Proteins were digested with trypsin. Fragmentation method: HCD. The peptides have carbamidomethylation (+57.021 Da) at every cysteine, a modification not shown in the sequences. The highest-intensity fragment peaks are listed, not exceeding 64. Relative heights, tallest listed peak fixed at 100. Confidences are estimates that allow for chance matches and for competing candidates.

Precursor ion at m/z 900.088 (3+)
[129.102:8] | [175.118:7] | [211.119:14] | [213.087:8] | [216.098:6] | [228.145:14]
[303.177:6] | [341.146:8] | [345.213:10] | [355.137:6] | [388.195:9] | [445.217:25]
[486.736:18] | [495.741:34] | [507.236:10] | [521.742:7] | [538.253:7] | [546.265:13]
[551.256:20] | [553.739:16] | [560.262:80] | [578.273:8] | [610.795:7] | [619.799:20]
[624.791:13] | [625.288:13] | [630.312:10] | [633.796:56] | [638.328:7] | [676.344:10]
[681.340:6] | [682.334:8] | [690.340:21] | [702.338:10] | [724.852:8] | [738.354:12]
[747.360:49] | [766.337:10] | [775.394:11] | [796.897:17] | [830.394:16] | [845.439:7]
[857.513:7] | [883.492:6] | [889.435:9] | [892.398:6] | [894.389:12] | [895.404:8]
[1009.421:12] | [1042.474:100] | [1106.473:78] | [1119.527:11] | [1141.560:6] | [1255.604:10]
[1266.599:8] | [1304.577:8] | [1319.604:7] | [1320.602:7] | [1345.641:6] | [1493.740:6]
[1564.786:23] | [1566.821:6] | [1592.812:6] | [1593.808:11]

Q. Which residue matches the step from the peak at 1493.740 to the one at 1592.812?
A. Here the gap is 99.072, a match for valine (V) with its residue mass of 99.068.

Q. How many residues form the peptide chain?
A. The peptide has 24 residues.

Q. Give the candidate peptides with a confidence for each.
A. ARPPSEHNTEFLNVPDQGMAGM[Oxidation]QR - almost certain

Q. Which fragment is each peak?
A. 1042.47 [y10-CH4SO]; 560.26 [b10²⁺]; 1106.47 [y10]; 633.80 [b11²⁺]; 747.36 [b13²⁺]; 495.74 [b9²⁺]; 445.22 [b8²⁺]; 1564.79 [a14]; 690.34 [b12²⁺]; 551.26 [b10-H2O²⁺]; 486.74 [b9-H2O²⁺]; 796.90 [b14²⁺]; 553.74 [y10²⁺]; 830.39 [y8-CH4SO]; 211.12 [b2-NH3]; 228.15 [b2]; 625.29 [b11-NH3²⁺]; 624.79 [b11-H2O²⁺]; 738.35 [b13-H2O²⁺]; 1009.42 [y9]; 894.39 [y8]; 775.39 [b7]; 1119.53 [b10]; 1593.81 [b14 13C]; 766.34 [y7]; 702.34 [y7-CH4SO]; 507.24 [y4]; 889.44 [b8]; 388.20 [b7²⁺]; 341.15 [internal PDQ]; 1266.60 [b11]; 578.27 [y5]; 213.09 [internal PD]; 638.33 [b6]; 521.74 [y10-CH4SO²⁺]; 1320.60 [y12 13C]; 175.12 [y1]; 1319.60 [y12]; 1592.81 [b14]; 1493.74 [b13]; 303.18 [y2]; 681.34 [b12-H2O²⁺]; 216.10 [internal NT]